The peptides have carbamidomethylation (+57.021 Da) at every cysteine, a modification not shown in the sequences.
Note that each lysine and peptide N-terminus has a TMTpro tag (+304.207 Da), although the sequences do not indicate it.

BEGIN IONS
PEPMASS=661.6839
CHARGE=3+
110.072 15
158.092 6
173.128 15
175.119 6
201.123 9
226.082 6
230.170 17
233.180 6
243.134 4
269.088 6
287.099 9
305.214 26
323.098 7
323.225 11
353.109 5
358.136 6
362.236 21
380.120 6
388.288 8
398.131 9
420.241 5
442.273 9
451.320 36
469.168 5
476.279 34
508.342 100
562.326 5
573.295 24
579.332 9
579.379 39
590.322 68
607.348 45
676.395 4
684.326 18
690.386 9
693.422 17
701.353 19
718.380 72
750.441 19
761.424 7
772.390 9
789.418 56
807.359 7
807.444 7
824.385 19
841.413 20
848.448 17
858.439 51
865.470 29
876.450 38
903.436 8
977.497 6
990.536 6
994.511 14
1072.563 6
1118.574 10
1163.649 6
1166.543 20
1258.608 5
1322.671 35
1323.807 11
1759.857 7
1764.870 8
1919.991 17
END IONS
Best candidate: GNNQASLEN(deam)GNAGK
P(correct): 0.99
Mods: deamidation on N9 | Formula: C69[13C]14H137N21[15N]4O30 | Calculated monoisotopic mass: 1982.0314 Da | Mass error: -0.8 ppm | Explained intensity: 66% | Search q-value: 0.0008 | Protein: Superoxide dismutase [Cu-Zn] (SOD3, A0A9F2NWJ4) | Species: Python bivittatus | Order not shown by the fragments: none
Explained peaks: y2 at 508.34, b4 at 718.38, b3 at 590.32, b5 at 789.42, b6-H2O at 858.44, y3 at 579.38, b6 at 876.45, y1 at 451.32, b2 at 476.28, y6 at 865.47, cleaved tag at 305.21, b3-NH3 at 573.30, b1 at 362.24, b4-NH3 at 701.35, y5 at 750.44, y4 at 693.42, y6-NH3 at 848.45, internal-SL-CO at 173.13, y7 at 994.51, b8 at 1118.57, internal-N(deam)GN at 287.10, internal-SL at 201.12, a4 at 690.39, b5-NH3 at 772.39, a5 at 761.42, internal-N(deam)GNA at 358.14, a3 at 562.33, internal-LE at 243.13, y4-NH3 at 676.40

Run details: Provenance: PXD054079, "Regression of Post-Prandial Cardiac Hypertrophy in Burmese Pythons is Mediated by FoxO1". Organism: Python bivittatus. Recorded for this sample: material: heart ventricle tissue; mixed: pooled feeding timepoints (TMT multiplex). Enzyme used for proteolysis: trypsin. Acquired on Q Exactive HF-X. Fragment m/z values are singly charged equivalents where a charge could be assigned, and as recorded otherwise.